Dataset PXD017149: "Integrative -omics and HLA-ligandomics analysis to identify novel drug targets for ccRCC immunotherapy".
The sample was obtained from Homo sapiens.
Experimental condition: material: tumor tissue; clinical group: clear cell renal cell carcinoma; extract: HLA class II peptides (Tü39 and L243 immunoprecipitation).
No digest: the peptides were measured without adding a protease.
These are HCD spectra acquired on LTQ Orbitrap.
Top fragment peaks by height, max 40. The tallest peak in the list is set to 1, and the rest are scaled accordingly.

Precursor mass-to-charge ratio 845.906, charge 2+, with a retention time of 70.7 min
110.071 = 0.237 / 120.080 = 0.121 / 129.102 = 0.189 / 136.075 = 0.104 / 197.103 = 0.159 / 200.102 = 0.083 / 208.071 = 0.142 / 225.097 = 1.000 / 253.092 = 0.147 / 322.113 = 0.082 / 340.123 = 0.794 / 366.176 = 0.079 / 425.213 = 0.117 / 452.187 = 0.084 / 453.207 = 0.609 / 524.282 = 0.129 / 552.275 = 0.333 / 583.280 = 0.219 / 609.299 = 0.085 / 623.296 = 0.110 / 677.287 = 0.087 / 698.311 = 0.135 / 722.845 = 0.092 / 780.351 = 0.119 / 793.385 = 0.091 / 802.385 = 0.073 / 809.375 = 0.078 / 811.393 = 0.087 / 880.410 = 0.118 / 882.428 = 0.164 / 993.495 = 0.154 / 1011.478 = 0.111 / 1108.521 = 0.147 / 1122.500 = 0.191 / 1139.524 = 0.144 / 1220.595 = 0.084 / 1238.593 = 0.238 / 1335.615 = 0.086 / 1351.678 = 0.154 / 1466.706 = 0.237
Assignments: 583.280 is y_5 | 698.311 is y_6 +D | 811.393 is y_7 +I | 882.428 is y_8 +A | 1011.478 is y_9 +E | 1139.524 is y_10 +Q | 1238.593 is y_11 +V | 1351.678 is y_12 +L | 1466.706 is y_13 +D | 802.385 is y_14++ +H | 225.097 is b_2 +SH | 340.123 is b_3 +D | 453.207 is b_4 +L | 552.275 is b_5 +V | 809.375 is b_7 +QE | 880.410 is b_8 +A | 993.495 is b_9 +I | 1108.521 is b_10 +D | 623.296 is b_11++ +H | 722.845 is b_13++ +AQ | 780.351 is b_14++ +D | 793.385 is y_7-H2O | 1122.500 is y_10-NH3 | 1220.595 is y_11-H2O | 322.113 is b_3-H2O | 197.103 is a_2 | 425.213 is a_4 | 524.282 is a_5 | 200.102 is int. AQ | 253.092 is int. HD | 366.176 is int. HDL | 452.187 is int. DHAQ | 110.071 is Imm-H
ID: SHDLVQEAIDHAQDL (firm)
Calculated monoisotopic mass: 1689.7958 Da; Matched intensity: 89%; Cleavages seen: 13 of 14; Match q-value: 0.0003; Source protein: Laminin subunit alpha-4 (LAMA4, Q16363); Protein positions: 583-597; Observed mass: 1689.797 Da